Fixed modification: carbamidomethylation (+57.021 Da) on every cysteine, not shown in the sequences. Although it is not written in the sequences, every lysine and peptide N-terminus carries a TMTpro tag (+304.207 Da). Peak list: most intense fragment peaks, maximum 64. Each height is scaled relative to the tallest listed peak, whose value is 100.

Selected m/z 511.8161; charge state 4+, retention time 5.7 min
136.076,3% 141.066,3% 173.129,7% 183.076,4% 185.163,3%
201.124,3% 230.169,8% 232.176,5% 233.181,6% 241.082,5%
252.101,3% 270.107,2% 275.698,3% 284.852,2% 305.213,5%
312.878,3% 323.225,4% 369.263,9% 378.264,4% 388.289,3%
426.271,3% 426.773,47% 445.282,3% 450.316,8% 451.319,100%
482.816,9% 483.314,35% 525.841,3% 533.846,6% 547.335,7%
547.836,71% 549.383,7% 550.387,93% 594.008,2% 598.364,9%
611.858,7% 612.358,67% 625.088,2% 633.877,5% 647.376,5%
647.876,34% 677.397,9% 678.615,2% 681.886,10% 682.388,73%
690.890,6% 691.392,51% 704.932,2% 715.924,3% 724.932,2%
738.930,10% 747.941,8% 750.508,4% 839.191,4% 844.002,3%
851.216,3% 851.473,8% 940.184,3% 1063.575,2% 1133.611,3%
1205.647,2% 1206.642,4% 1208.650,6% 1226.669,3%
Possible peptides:
1. KDIEEASLVK, confident, 99%
Elemental formula: C73[13C]21H161N15[15N]6O27 | Calculated mass: 2043.2397 Da | Precursor mass error: -2.2 ppm | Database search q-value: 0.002 | Species: Homo sapiens | Neutral mass: 2043.235 Da | Order not shown by the fragments: none
Identified fragments:
m/z 173.129: internal SL-CO
m/z 201.124: internal SL
m/z 275.698: y2^2
m/z 305.213: whole tag
m/z 369.263: b1^2
m/z 426.773: b2^2
m/z 451.319: y1
m/z 483.314: b3^2
m/z 547.836: b4^2
m/z 550.387: y2
m/z 612.358: b5^2
m/z 647.876: b6^2
m/z 682.388: b7-H2O^2
m/z 691.392: b7^2
m/z 738.930: b8-H2O^2
m/z 747.941: b8^2
m/z 750.508: y4

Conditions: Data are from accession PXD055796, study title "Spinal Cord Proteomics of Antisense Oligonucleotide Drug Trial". Derived from Homo sapiens. Experimental condition: run type: fraction series; material: spinal cord tissue; extract: high-pH reversed-phase peptide fraction; fraction: 86. Peptides were generated by digestion with trypsin. Peptides were fragmented with HCD and the spectra were recorded on Orbitrap Astral.